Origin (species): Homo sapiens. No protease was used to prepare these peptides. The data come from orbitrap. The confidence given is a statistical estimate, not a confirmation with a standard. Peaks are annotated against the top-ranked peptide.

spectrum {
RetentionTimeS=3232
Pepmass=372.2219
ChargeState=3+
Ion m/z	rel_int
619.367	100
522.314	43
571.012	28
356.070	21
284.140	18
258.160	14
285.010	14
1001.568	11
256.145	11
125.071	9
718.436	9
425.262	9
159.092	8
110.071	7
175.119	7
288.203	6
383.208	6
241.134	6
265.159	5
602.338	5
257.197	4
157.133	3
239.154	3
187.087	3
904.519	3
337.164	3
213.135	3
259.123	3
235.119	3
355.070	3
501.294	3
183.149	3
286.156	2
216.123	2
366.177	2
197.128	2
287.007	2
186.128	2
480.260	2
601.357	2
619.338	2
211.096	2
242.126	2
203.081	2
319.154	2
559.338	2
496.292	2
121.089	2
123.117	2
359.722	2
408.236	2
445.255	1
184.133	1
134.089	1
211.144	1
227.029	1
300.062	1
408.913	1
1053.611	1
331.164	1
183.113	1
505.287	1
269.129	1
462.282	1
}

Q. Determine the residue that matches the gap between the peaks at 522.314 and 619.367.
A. That is a gap of 97.053, so it matches proline (P) (residue mass 97.053).

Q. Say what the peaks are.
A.
y1: 175.119
y2: 288.203
y3: 425.262
y3²⁺: 213.135
y4: 522.314
y5: 619.367
y6: 718.436
y6²⁺: 359.722
y7: 904.519
y8: 1001.568
b2: 211.144
b4: 496.292
y3-NH3: 408.236
y4-NH3: 505.287
y5-NH3: 602.338
a2: 183.149
VP internal: 197.128
PH internal: 235.119
PW-CO internal: 256.145
WV-CO internal: 258.160
PW internal: 284.140
WV internal: 286.156
PWV internal: 383.208
PPHL internal: 445.255
PWVP internal: 480.260
immonium H: 110.071
immonium W: 159.092

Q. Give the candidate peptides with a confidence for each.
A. LPWVPPHLR (very strong, 99%)

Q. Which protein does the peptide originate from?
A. Coiled-coil domain-containing protein 22 (CCDC22, O60826), residues 140 to 148.

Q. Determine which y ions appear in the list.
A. y1, y2, y3, y4, y5, y6, y7 and y8.

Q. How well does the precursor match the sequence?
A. Referenced to the computed m/z of 372.2222, the error is -0.8 ppm.